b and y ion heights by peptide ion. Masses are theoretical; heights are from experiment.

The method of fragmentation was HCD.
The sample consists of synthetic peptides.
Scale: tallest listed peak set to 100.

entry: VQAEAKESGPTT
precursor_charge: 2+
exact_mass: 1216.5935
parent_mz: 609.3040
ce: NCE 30
productMz: [120.066, 228.134, 299.171, 318.166, 375.187, 428.214, 499.251, 549.775, 559.770, 719.357, 756.389, 790.394, 843.421, 900.442, 919.437, 990.474, 1118.532]
I: [6, 82, 15, 8, 3, 2, 5, 3, 4, 10, 3, 20, 3, 7, 25, 100, 2]
assignment: ["y1", "b2", "b3", "y3", "y4", "b4", "b5", "b11(2+)", "y11(2+)", "y7", "b7", "y8", "b8", "b9", "y9", "y10", "y11"]

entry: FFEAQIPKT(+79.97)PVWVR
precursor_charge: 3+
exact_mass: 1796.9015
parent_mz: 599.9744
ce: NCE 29
productMz: [175.119, 274.187, 295.144, 424.187, 460.267, 495.224, 531.778, 559.335, 588.320, 652.350, 656.388, 687.868, 752.390, 825.924, 1062.550]
I: [18, 8, 67, 15, 21, 9, 76, 7, 33, 9, 82, 58, 100, 57, 82]
assignment: ["y1", "y2", "b2", "b3", "y3", "b4", "y8(2+)", "y4", "y9(2+)", "y10(2+)", "y5", "y11(2+)", "y12(2+)", "y13(2+)", "y8"]

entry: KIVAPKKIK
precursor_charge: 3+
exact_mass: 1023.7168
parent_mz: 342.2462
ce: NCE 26
productMz: [147.113, 242.186, 260.197, 307.223, 342.742, 383.271, 388.292, 392.276, 412.292, 439.813, 448.818, 516.387, 613.440, 637.440, 684.477, 783.545]
I: [19, 12, 29, 69, 37, 21, 37, 59, 10, 22, 100, 21, 83, 19, 76, 18]
assignment: ["y1", "b2", "y2", "y5(2+)", "y6(2+)", "b7(2+)", "y3", "y7(2+)", "b4", "b8(2+)", "y8(2+)", "y4", "y5", "b6", "y6", "y7"]

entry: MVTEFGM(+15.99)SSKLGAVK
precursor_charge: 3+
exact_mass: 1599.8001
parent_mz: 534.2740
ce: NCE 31
productMz: [147.113, 231.116, 244.166, 246.181, 317.218, 332.164, 374.240, 468.763, 487.324, 497.273, 570.808, 615.419, 635.329, 685.853, 702.451, 735.387, 789.483, 936.518, 993.540, 1140.608]
I: [19, 26, 2, 7, 2, 5, 6, 3, 5, 18, 62, 3, 20, 100, 4, 18, 12, 3, 9, 8]
assignment: ["y1", "b2", "y5(2+)", "y2", "y3", "b3", "y4", "y9(2+)", "y5", "y10(2+)", "y11(2+)", "y6", "y12(2+)", "y13(2+)", "y7", "y14(2+)", "y8", "y9", "y10", "y11"]

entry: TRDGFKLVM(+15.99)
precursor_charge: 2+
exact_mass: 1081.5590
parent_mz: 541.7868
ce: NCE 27
productMz: [166.053, 258.156, 265.122, 353.188, 373.183, 378.206, 409.730, 430.204, 459.264, 491.263, 506.301, 577.273, 705.368, 710.391, 818.452, 825.417, 917.520]
I: [97, 8, 69, 8, 6, 10, 45, 2, 100, 2, 4, 10, 29, 2, 27, 5, 27]
assignment: ["y1", "b2", "y2", "b6(2+)", "b3", "y3", "b7(2+)", "b4", "b8(2+)", "y8(2+)", "y4", "b5", "b6", "y6", "b7", "y7", "b8"]

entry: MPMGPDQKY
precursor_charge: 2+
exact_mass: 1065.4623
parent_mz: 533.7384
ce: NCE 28
productMz: [182.081, 229.101, 310.176, 325.661, 360.141, 417.162, 419.692, 438.235, 443.202, 468.218, 553.262, 629.242, 650.314, 707.336, 757.301, 838.376, 885.396, 935.429]
I: [10, 17, 8, 2, 16, 8, 8, 14, 3, 100, 2, 23, 12, 39, 14, 35, 6, 45]
assignment: ["y1", "b2", "y2", "y5(2+)", "b3", "b4", "y7(2+)", "y3", "b8(2+)", "y8(2+)", "y4", "b6", "y5", "y6", "b7", "y7", "b8", "y8"]

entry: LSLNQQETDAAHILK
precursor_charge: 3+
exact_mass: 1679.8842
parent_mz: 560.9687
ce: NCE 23
productMz: [147.113, 201.123, 260.197, 326.711, 373.281, 384.224, 428.250, 434.748, 499.269, 510.340, 556.309, 563.299, 581.377, 627.328, 652.414, 654.813, 684.349, 711.355, 740.891, 767.441, 767.897, 784.407, 813.410, 868.489, 997.531, 1029.485, 1125.590]
I: [7, 37, 6, 5, 4, 3, 6, 8, 6, 6, 5, 8, 7, 12, 9, 4, 64, 4, 100, 16, 3, 100, 4, 16, 7, 1, 3]
assignment: ["y1", "b2", "y2", "y6(2+)", "y3", "y7(2+)", "b4", "y8(2+)", "y9(2+)", "y4", "b5", "y10(2+)", "y5", "y11(2+)", "y6", "b12(2+)", "y12(2+)", "b13(2+)", "y13(2+)", "y7", "b14(2+)", "y14(2+)", "b7", "y8", "y9", "b9", "y10"]

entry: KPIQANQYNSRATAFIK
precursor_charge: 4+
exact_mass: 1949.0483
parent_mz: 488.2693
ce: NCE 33
productMz: [147.113, 226.155, 234.152, 260.197, 269.671, 326.692, 339.239, 390.722, 407.265, 447.264, 467.298, 478.302, 504.285, 538.335, 579.350, 585.817, 649.846, 652.378, 706.868, 742.386, 780.436, 1007.563, 1170.627]
I: [55, 29, 12, 28, 2, 8, 48, 4, 11, 24, 31, 11, 100, 30, 4, 78, 35, 16, 14, 4, 13, 4, 3]
assignment: ["y1", "b2", "b4(2+)", "y2", "b5(2+)", "b6(2+)", "b3", "b7(2+)", "y3", "y8(2+)", "b4", "y4", "y9(2+)", "b5", "y5", "y10(2+)", "y11(2+)", "b6", "y12(2+)", "y13(2+)", "b7", "y9", "y10"]

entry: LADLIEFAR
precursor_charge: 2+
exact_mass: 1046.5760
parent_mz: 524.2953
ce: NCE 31
productMz: [175.119, 185.128, 246.156, 300.155, 318.179, 393.224, 413.239, 522.267, 526.324, 635.351, 748.435, 863.462, 934.499]
I: [5, 35, 4, 65, 2, 16, 16, 59, 2, 66, 29, 100, 39]
assignment: ["y1", "b2", "y2", "b3", "y5(2+)", "y3", "b4", "y4", "b5", "y5", "y6", "y7", "y8"]

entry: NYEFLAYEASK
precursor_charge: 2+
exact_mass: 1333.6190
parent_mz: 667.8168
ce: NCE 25
productMz: [147.113, 234.145, 278.114, 305.182, 407.156, 434.225, 464.742, 554.225, 597.288, 610.795, 667.309, 668.325, 738.346, 781.409, 928.477, 1057.520, 1220.583]
I: [2, 4, 56, 6, 42, 9, 2, 11, 23, 5, 11, 53, 4, 45, 81, 100, 3]
assignment: ["y1", "y2", "b2", "y3", "b3", "y4", "y8(2+)", "b4", "y5", "y10(2+)", "b5", "y6", "b6", "y7", "y8", "y9", "y10"]

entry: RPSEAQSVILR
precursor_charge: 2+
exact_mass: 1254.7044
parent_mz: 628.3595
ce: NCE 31
productMz: [175.119, 855.432, 1081.600, 1099.611]
I: [100, 33, 33, 67]
assignment: ["y1", "b8", "b10", "y10"]

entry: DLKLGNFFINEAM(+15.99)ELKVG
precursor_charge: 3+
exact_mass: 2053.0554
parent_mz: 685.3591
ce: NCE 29
productMz: [175.108, 229.118, 303.203, 346.686, 357.213, 382.205, 394.719, 416.287, 468.253, 470.297, 503.747, 524.795, 527.319, 545.329, 581.816, 641.362, 646.338, 681.856, 692.365, 755.374, 763.402, 788.430, 819.895, 876.437, 892.444, 913.479, 935.499, 1006.487, 1048.583, 1119.571, 1162.625, 1266.640, 1291.668, 1362.705]
I: [55, 19, 76, 4, 4, 6, 13, 16, 15, 18, 9, 4, 9, 16, 3, 37, 27, 6, 43, 10, 52, 100, 21, 9, 27, 9, 73, 73, 22, 19, 7, 3, 4, 3]
assignment: ["y2", "b2", "y3", "y6(2+)", "b3", "y7(2+)", "b7(2+)", "y4", "b8(2+)", "b4", "y9(2+)", "b9(2+)", "b5", "y5", "b10(2+)", "b6", "b11(2+)", "b12(2+)", "y6", "b13(2+)", "y7", "b7", "b14(2+)", "b15(2+)", "y8", "y16(2+)", "b8", "y9", "b9", "y10", "b10", "y11", "b11", "b12"]